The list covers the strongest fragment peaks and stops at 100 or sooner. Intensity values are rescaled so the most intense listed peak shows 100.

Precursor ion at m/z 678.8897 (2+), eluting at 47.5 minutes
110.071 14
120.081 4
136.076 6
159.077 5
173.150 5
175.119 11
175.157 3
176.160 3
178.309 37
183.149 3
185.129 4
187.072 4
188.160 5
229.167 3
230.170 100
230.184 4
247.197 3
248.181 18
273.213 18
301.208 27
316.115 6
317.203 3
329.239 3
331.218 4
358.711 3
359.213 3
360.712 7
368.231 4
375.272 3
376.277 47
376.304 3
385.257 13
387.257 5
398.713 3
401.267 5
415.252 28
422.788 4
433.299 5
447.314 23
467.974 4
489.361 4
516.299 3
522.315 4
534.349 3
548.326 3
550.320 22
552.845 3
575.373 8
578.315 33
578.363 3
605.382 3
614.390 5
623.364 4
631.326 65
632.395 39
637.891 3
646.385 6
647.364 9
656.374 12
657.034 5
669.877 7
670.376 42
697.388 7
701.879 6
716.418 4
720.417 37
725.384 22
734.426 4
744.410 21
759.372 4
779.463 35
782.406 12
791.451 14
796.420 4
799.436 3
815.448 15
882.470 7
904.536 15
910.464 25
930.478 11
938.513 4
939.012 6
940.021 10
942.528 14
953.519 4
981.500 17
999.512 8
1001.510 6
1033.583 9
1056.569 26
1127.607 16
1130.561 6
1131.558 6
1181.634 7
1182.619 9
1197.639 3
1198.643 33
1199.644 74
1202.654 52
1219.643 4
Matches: {"(+229.16)-ANYFGQAK(+229.16)": "99%"}
Modified residues: a TMT 6/10/11-plex tag on the N-terminus and a TMT 6/10/11-plex tag on K8
Theoretical neutral mass: 1355.7603 Da
Mass error: +3.3 ppm
Backbone bonds with an ion: 7 of 7
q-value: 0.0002
Neutral mass: 1355.765 Da
Order not shown by the fragments: none
Peak annotations: Imm-F 120.081 | Imm-Y 136.076 | intact tag 230.170 | a1 273.213 | b1 301.208 | y1 376.277 | a2 387.257 | b2 415.252 | y2 447.314 | a3 550.320 | y3 575.373 | b3 578.315 | y4 632.395 | parent-H2O++ 669.877 | parent-NH3++ 670.376 | a4 697.388 | b4 725.384 | y5 779.463 | b5 782.406 | a6 882.470 | b6 910.464 | y6 942.528 | b7 981.500 | y7 1056.569

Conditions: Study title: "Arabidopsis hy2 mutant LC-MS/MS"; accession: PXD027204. Taxonomy: Arabidopsis thaliana. Sample details: strain: Col-4; material: seedlings; genotype: wild type; medium: half-strength Murashige and Skoog, 1% sucrose, agar; fraction: 5. The protease here was trypsin. Setup: Orbitrap Fusion Lumos, HCD.